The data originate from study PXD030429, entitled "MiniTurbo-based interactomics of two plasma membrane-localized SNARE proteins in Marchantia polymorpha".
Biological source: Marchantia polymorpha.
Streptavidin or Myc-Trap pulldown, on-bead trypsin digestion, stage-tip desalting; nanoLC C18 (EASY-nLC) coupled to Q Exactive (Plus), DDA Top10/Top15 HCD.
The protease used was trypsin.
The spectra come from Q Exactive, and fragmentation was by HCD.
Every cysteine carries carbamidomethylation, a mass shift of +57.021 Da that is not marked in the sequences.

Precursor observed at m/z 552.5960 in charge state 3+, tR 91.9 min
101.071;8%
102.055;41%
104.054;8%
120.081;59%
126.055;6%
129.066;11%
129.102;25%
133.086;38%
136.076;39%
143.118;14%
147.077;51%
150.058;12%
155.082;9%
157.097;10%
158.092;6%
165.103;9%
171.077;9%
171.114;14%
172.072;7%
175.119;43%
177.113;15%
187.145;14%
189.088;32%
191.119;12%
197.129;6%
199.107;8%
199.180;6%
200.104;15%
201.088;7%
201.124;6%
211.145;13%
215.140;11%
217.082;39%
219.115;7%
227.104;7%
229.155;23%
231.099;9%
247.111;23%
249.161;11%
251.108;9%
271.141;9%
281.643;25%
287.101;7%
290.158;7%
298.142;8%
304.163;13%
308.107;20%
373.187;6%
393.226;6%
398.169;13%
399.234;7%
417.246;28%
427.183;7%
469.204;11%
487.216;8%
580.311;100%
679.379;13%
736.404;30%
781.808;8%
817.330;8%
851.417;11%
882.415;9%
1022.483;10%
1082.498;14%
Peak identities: y1 at 175.119, y2 at 304.163, y3 at 417.246, y4 at 580.311, y5 at 679.379, y6 at 736.404, y9 at 1022.483, b2 at 217.082, b6 at 487.216, y1-NH3 at 158.092, y3-H2O at 399.234, b5-H2O at 398.169, b6-H2O at 469.204, a2 at 189.088, int. AG-CO at 101.071, int. AG at 129.066, int. GV-CO at 129.102, int. GV at 157.097, int. GN at 172.072, int. AF-CO at 191.119, int. AGA at 200.104, int. EA at 201.088, int. AF at 219.115, int. AGAA at 271.141, int. GND at 287.101, imm. E at 102.055, imm. F at 120.081, imm. Y at 136.076
Assignment: SEAGAAFGNDGVYLER
Match confidence: 99%
Chemical formula: C71H106N20O26 | Theoretical neutral mass: 1654.7587 Da | Precursor mass error: +4.5 ppm | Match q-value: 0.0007 | Protein's organism: Marchantia polymorpha | Measured neutral mass: 1654.766 Da | Residues whose order the peaks leave open: S1-E2, A3-A6, G8-D10